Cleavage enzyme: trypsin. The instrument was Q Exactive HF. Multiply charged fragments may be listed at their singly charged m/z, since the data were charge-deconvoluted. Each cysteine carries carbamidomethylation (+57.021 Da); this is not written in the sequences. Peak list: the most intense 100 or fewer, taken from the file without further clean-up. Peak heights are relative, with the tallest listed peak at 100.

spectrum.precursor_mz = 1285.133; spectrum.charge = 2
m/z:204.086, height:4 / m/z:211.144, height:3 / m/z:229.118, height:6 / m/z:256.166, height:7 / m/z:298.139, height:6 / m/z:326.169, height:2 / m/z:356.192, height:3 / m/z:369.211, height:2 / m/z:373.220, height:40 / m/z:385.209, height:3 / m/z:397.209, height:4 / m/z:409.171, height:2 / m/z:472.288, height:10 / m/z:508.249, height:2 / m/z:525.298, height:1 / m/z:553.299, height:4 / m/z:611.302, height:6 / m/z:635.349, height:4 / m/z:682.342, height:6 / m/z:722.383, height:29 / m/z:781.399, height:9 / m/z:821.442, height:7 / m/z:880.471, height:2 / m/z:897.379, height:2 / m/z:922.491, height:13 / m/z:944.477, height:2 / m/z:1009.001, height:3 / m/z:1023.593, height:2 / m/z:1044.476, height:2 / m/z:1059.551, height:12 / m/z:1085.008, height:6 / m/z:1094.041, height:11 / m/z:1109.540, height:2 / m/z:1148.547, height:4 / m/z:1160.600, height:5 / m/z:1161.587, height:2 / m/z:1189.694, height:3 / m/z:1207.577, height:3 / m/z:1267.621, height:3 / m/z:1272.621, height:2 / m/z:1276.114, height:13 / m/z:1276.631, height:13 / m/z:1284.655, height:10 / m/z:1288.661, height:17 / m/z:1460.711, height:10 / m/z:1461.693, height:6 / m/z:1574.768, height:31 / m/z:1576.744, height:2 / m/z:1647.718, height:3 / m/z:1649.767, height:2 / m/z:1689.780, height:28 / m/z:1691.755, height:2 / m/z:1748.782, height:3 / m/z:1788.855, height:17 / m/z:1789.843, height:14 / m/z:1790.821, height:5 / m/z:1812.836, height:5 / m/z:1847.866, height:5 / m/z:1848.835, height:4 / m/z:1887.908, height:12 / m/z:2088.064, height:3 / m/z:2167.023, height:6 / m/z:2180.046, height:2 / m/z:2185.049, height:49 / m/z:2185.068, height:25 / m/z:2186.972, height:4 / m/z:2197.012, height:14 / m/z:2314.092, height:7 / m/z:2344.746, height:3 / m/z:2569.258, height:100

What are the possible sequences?
  GVVEPAEVVDNGDQTHTVSYVPTR (near certain, 99%)

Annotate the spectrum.
- VE internal, 229.12
- b3, 256.17
- EPA internal, 298.14
- VEP internal, 326.17
- y3-17, 356.19
- y3, 373.22
- b4, 385.21
- VEPA internal, 397.21
- y4, 472.29
- a6, 525.30
- b6, 553.30
- PAEVVD internal, 611.30
- y5, 635.35
- b7, 682.34
- y6, 722.38
- b8, 781.40
- y7, 821.44
- b9, 880.47
- y8, 922.49
- y17(2+), 944.48
- y18(2+), 1009.00
- y9, 1059.55
- b11, 1109.54
- b12-18, 1148.55
- y10, 1160.60
- prec-18(2+), 1276.11
- prec-17(2+), 1276.63
- y11, 1288.66
- y13, 1460.71
- y14, 1574.77
- y15, 1689.78
- b17, 1748.78
- y16, 1788.86
- b18, 1847.87
- y17, 1887.91
- y20-18, 2167.02
- b21-17, 2180.05
- y20, 2185.05
- b21, 2197.01
- y21, 2314.09
- prec, 2569.26

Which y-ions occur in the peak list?
y3, y4, y5, y6, y7, y8, y9, y10, y11, y13, y14, y15, y16, y17, y18, y20 and y21.

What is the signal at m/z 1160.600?
m/z 1160.600, ion y10, the last 10 residues (THTVSYVPTR), charge 1+.